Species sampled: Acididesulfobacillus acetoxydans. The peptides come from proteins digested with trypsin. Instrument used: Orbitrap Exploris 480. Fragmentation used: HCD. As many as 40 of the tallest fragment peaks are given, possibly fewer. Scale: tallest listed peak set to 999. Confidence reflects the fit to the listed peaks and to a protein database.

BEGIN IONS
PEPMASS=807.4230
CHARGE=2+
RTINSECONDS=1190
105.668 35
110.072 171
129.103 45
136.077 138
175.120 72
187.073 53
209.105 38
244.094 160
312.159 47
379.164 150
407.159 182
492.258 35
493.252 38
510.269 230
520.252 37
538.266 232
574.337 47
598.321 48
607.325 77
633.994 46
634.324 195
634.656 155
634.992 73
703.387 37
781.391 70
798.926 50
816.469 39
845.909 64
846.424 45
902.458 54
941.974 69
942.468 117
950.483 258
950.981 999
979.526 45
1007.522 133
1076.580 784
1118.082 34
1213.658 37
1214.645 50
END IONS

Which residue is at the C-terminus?
The residue is arginine (R).

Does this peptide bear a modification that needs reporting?
Negative.

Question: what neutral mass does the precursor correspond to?
Neutral mass: 1612.831 Da; formula: (m/z − 1.00728) × 2.

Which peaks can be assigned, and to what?
175.12: y1; 574.34: y6; 703.39: y7; 816.47: y8; 979.53: y9; 1076.58: y10; 607.33: y11^2+; 538.27: b5; 634.32: b12^2+; 598.32: y11-H2O^2+; 312.16: b3-H2O; 520.25: b5-H2O; 510.27: a5; 110.07: imm(H); 136.08: imm(Y)

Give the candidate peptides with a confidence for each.
#1 LSEAHPYLEGIGTAR: very high, 99%

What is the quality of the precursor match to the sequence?
Against the calculated m/z of 807.4177, the error is +6.5 ppm.